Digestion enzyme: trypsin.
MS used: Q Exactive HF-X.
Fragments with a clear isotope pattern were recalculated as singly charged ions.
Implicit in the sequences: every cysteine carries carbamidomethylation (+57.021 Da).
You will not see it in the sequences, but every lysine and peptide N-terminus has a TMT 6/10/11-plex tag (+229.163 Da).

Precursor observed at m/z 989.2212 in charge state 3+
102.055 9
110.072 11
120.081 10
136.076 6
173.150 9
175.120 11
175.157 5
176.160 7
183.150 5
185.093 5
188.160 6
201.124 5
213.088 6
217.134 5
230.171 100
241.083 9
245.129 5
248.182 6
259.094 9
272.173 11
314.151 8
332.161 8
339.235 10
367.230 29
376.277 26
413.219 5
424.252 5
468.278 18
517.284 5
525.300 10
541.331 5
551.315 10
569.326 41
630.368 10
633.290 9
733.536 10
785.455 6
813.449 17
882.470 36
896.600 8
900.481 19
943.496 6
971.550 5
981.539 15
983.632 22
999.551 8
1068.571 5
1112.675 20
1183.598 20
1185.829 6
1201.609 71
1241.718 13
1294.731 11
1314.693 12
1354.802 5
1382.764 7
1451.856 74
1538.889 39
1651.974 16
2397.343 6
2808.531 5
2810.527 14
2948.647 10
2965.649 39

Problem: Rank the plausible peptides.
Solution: HTTPFSVSDILSPLEESYKK
Certainty: 99%

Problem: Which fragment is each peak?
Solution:
- 102.055: imm(E)
- 110.072: imm(H)
- 120.081: imm(F)
- 136.076: imm(Y)
- 185.093: int. SP
- 201.124: int. LS
- 217.134: int. PF-28
- 230.171: cleaved tag
- 241.083: int. EE-18
- 245.129: int. PF
- 259.094: int. EE
- 314.151: int. PFS-18
- 332.161: int. PFS
- 339.235: a1
- 367.230: b1
- 376.277: y1
- 468.278: b2
- 541.331: a3
- 551.315: b3-18
- 569.326: b3
- 633.290: int. PFSVSD
- 733.536: y2
- 785.455: a5
- 813.449: b5
- 882.470: b6-18
- 896.600: y3
- 900.481: b6
- 971.550: a7
- 981.539: b7-18
- 983.632: y4
- 999.551: b7
- 1068.571: b8-18
- 1112.675: y5
- 1183.598: b9-18
- 1201.609: b9
- 1241.718: y6
- 1314.693: b10
- 1354.802: y7
- 1451.856: y8
- 1538.889: y9
- 1651.974: y10
- 2397.343: y17
- 2965.649: precursor

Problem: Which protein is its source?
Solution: Homeobox protein Nkx-2.1 (NKX2-1, P43699), residues 7 to 26.

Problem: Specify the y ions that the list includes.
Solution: y1, y2, y3, y4, y5, y6, y7, y8, y9, y10 and y17.

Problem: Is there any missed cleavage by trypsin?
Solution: 1, after K19.